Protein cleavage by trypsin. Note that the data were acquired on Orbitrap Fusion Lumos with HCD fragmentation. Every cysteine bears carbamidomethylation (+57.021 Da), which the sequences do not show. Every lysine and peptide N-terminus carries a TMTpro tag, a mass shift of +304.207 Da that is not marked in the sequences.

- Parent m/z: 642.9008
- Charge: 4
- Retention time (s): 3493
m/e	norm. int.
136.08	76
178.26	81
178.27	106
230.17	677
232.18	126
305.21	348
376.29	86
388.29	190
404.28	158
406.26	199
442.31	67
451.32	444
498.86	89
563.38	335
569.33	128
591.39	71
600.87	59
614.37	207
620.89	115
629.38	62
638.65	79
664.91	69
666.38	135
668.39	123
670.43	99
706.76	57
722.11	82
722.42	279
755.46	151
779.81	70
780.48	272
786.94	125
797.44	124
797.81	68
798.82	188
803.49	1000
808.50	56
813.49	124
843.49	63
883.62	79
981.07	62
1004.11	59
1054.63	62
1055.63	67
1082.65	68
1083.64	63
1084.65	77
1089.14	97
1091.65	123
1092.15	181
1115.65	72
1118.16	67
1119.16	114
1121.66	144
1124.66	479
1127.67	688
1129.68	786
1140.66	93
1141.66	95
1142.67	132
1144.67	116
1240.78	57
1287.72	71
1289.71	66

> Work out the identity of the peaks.
136.08 Y immonium
305.21 cleaved tag
406.26 b_1
442.31 y_2++
451.32 y_1
498.86 y_3++
563.38 y_4++
569.33 b_2
591.39 y_7+++
620.89 y_5++
638.65 precursor-NH3++++
664.91 b_6++
668.39 b_3
670.43 y_6++
706.76 b_10+++
722.42 b_7++
786.94 b_8++
797.44 b_4
843.49 b_9++
883.62 y_2
1240.78 y_5

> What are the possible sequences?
{"TYVEKVDELKK": "99%"}

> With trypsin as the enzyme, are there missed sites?
Missed after K5 and K10; count 2.